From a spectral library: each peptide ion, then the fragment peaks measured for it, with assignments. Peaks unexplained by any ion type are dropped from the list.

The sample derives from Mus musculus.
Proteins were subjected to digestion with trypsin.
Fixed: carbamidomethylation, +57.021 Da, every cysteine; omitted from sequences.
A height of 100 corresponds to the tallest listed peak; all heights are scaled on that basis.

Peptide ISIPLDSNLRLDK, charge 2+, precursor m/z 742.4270
(129.1023 17) y1-18
(147.1126 8) y1
(173.1285 6) a2
(183.1130 4) b2-18
(183.1492 14) int(IP-28)
(201.1231 18) b2
(211.1442 9) int(IP)
(296.1967 12) b3-18
(326.1707 9) int(PLD)
(480.7604 3) y8^2
(537.3034 4) y9^2
(576.8211 6) y10-18^2
(585.8271 100) y10^2
(642.3688 10) y11^2
(758.4557 3) y6
(845.4841 15) y7
(960.5107 22) y8
(1073.5957 11) y9
(1152.6388 3) y10-18
(1153.6206 3) y10-17
(1170.6469 72) y10
Assignment confidence: confident

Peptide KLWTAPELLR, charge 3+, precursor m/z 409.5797
(158.0924 10) y1-17
(159.0911 10) immonium W
(175.1189 47) y1
(199.1076 16) int(PE-28)
(227.1021 19) int(PE)
(288.2027 23) y2
(305.1900 12) y5-18^2
(314.1943 75) y5^2
(401.2864 59) y3
(413.7245 17) b7^2
(511.3025 43) b4-18
(512.3144 24) y4-18
(529.3130 24) b4
(530.3287 70) y4
(582.3379 11) b5-18
(600.3499 29) b5
(627.3813 100) y5
Assignment confidence: confident

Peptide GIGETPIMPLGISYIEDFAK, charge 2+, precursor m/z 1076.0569
(136.0751 6) immonium Y
(143.1175 10) a2
(171.1127 9) b2
(183.1490 16) int(PI-28)
(187.0708 10) int(GE)
(211.1439 33) int(PI)
(228.1341 8) b3
(268.1653 6) int(PLG)
(270.1080 6) int(GET-18)
(288.1188 18) int(GET)
(312.1911 7) int(TPI)
(342.1832 12) int(PIM)
(381.2494 8) int(PLGI)
(399.2072 6) int(MPLG)
(430.2290 8) a5
(440.2127 9) b5-18
(458.2248 10) b5
(480.2438 8) y4
(676.8560 7) y12^2
(742.3784 9) y13^2
(781.3925 10) b8-18
(799.3999 7) b8
(847.4481 6) y15^2
(972.4662 22) y8
(1142.5728 19) y10
(1255.6462 6) y11
(1352.7078 100) y12
(1483.7487 25) y13
(1693.8879 31) y15
Assignment confidence: fairly confident
Competing matches: GIGTEPIMPLGISYIEDFAK (doubtful)

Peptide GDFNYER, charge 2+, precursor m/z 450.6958
(120.0809 100) immonium F
(136.0757 17) immonium Y
(158.0923 12) y1-17
(175.1189 61) y1
(467.2244 34) y3
(564.2400 18) y4-17
(581.2669 46) y4
(728.3323 23) y5
Assignment confidence: confident